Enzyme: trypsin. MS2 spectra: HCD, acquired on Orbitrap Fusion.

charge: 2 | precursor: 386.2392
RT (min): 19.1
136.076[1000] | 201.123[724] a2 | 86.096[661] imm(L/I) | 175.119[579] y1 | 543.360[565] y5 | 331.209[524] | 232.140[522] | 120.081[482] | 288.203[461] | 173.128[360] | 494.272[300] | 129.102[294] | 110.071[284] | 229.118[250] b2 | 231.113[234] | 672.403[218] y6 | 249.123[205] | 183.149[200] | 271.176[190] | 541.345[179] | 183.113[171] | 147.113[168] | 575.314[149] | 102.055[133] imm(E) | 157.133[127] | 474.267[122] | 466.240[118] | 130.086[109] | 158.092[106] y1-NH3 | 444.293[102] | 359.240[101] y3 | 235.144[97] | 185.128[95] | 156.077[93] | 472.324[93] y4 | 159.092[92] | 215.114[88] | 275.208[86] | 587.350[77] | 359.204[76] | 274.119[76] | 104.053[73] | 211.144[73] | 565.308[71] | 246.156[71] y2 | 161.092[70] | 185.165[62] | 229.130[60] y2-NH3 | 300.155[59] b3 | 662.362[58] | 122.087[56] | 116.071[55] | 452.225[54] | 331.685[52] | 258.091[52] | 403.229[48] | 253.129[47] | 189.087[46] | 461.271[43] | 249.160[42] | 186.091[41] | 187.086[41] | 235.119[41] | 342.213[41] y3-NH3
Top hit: VEALLAR - 95%
Modified residues: none | Formula: C34H62N10O10 | Theoretical neutral mass: 770.4650 Da | Precursor error: -1.5 ppm | Intensity explained: 31% | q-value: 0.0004 | Neutral mass: 770.464 Da